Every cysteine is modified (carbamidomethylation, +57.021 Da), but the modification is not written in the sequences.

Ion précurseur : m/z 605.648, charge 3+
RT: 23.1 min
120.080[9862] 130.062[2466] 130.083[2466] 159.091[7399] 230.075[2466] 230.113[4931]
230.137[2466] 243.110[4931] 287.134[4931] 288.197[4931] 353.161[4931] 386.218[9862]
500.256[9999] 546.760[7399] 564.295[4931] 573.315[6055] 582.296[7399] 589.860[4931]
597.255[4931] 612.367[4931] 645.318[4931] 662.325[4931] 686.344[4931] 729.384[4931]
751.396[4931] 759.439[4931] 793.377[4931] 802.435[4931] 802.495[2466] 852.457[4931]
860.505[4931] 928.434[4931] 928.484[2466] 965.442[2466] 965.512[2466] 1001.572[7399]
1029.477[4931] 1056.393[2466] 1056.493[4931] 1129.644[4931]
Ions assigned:
| m/z | ion |
|---|---|
| 386.218 | y3 |
| 500.256 | y4 |
| 928.434 | y7 |
| 1056.493 | y8 |
| 612.367 | b6 |
| 759.439 | b7 |
| 120.080 | imm. F |
| 159.091 | imm. W |
Best hit: KLAADIFQNQWNPNR
Confidence: fairly high
Modifications: none; Explained intensity: 28%; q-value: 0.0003; Precursor neutral mass: 1813.922 Da

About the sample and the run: Sample details: organism: Schwanniomyces etchellsii; strain: CECT 11406; material: yeast cells. Cleaved with trypsin. What were the spectra measured on? TripleTOF 6600+.